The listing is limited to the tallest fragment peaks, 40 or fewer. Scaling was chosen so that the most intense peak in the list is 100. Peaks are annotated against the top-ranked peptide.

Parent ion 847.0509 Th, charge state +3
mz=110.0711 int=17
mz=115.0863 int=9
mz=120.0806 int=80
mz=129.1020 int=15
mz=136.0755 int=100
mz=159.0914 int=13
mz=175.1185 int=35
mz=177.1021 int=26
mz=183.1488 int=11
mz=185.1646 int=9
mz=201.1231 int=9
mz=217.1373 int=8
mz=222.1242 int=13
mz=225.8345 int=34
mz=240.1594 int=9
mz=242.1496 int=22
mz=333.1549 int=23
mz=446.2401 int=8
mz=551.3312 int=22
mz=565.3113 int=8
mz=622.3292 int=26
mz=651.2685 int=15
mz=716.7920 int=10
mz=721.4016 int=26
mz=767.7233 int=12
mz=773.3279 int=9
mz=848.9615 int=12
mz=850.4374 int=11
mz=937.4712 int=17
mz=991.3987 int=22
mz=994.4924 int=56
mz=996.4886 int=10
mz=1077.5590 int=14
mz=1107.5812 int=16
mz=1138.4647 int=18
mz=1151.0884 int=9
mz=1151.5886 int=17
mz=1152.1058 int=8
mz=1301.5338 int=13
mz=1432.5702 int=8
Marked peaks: 175.1185 (y1), 565.3113 (y4), 622.3292 (y5), 721.4016 (y6), 850.4374 (y7), 937.4712 (y8), 994.4924 (y9), 1107.5812 (y10), 333.1549 (b2), 446.2401 (b3), 991.3987 (b8), 1138.4647 (b9), 1301.5338 (b10), 1432.5702 (b11), 177.1021 (a1), 242.1496 (int. QL), 120.0806 (imm F), 136.0755 (imm Y)
Peptide: [Carbamidomethyl]-FQLEDDGEFYMIGSEVGNYLR, toss-up, 60%; else other, toss-up, 40%

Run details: Material from Homo sapiens was analysed. The sample: strain: Expi293F; material: purified recombinant PBAF complex bound to acetylated nucleosome; treatment: DSS cross-linking with ADP-BeF3. Cleavage enzyme: trypsin. The measurements used Q Exactive as the mass spectrometer and HCD for fragmentation.